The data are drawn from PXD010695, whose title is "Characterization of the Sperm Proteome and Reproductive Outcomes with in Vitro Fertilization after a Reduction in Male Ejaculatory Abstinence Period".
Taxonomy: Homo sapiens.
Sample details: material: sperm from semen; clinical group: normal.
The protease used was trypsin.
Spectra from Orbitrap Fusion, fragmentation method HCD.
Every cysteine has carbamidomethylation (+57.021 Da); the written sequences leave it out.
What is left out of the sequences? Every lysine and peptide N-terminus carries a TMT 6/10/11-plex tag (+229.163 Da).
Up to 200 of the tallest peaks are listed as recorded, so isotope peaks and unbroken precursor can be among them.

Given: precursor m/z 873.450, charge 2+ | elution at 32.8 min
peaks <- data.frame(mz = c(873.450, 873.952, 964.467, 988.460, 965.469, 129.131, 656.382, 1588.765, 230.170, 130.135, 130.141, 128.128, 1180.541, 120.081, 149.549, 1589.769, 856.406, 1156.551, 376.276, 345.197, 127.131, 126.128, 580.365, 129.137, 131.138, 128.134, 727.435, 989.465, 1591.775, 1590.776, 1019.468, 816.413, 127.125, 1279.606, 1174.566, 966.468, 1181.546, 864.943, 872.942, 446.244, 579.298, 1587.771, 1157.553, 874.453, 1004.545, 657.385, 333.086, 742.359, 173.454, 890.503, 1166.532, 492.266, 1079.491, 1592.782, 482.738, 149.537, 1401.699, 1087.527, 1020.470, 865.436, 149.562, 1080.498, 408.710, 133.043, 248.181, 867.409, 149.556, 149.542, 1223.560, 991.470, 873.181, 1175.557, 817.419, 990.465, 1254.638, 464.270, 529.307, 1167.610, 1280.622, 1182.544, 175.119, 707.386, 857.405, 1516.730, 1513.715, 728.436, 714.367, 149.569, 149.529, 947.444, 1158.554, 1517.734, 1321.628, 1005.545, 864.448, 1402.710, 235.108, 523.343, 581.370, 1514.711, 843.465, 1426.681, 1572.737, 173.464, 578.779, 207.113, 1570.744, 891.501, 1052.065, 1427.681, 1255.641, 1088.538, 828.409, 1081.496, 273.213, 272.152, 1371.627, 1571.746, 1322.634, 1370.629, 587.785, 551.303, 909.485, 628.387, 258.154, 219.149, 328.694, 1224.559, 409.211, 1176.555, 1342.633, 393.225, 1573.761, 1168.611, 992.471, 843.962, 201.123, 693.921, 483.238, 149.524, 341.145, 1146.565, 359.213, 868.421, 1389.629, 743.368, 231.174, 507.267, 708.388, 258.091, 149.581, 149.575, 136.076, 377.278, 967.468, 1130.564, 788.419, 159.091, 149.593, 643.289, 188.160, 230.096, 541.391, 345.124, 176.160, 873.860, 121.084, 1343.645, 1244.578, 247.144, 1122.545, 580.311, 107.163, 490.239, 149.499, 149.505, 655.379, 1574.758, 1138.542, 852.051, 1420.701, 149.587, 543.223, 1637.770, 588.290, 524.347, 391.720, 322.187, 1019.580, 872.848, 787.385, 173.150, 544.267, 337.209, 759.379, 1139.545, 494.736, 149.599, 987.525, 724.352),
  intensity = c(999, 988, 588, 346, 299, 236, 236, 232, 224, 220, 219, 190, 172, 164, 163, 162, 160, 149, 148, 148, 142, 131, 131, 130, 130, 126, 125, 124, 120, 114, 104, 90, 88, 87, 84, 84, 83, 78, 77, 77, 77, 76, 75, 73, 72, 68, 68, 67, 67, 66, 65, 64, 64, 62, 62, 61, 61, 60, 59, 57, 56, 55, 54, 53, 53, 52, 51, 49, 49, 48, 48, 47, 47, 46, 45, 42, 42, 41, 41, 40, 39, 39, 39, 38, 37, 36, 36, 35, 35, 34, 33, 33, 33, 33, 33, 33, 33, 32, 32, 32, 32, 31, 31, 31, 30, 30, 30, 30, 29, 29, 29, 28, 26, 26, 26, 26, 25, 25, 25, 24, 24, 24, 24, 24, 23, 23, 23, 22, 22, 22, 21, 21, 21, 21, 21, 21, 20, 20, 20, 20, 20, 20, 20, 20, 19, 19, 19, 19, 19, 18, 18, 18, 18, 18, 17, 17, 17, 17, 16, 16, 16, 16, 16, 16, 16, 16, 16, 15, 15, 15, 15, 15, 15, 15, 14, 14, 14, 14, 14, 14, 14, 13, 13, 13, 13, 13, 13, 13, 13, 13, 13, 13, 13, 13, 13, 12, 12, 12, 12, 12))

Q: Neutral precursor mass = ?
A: 1744.885 Da, where the mass equals 2 times (m/z − 1.00728).

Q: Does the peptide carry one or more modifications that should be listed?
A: No reportable modification.

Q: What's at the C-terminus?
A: The residue is lysine (K).

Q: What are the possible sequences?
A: DFSYNYFGFK (confidence 99%)

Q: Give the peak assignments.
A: 376.276 (y1 +K), 523.343 (y2 +F), 580.365 (y3 +G), 727.435 (y4 +F), 890.503 (y5 +Y), 1004.545 (y6 +N), 1167.610 (y7 +Y), 1254.638 (y8 +S), 1401.699 (y9 +F), 345.197 (b1 +D), 492.266 (b2 +F), 579.298 (b3 +S), 742.359 (b4 +Y), 856.406 (b5 +N), 1019.468 (b6 +Y), 1166.532 (b7 +F), 1223.560 (b8 +G), 1370.629 (b9 +F), 987.525 (y6-NH3), 724.352 (b4-H2O), 464.270 (a2), 551.303 (a3), 714.367 (a4), 828.409 (a5), 991.470 (a6), 1138.542 (a7), 1342.633 (a9), 864.448 (precursor-H2O²⁺), 864.943 (precursor-NH3²⁺), 873.450 (precursor²⁺), 120.081 (F immonium), 136.076 (Y immonium), 230.170 (intact tag), 126.128 (reporter ion), 127.125 (reporter ion), 127.131 (reporter ion), 128.128 (reporter ion), 128.134 (reporter ion), 129.131 (reporter ion), 129.137 (reporter ion), 130.135 (reporter ion), 130.141 (reporter ion), 131.138 (reporter ion), 121.084 (F immonium+i), 231.174 (intact tag+i), 377.278 (y1+i), 524.347 (y2+i), 581.370 (y3+i), 728.436 (y4+i), 743.368 (b4+i), 857.405 (b5+i), 873.952 (precursor²⁺+i), 874.453 (precursor²⁺+2i), 891.501 (y5+i), 992.471 (a6+i), 1005.545 (y6+i), 1020.470 (b6+i), 1139.545 (a7+i), 1168.611 (y7+i), 1224.559 (b8+i), 1255.641 (y8+i), 1343.645 (a9+i), 1371.627 (b9+i), 1402.710 (y9+i)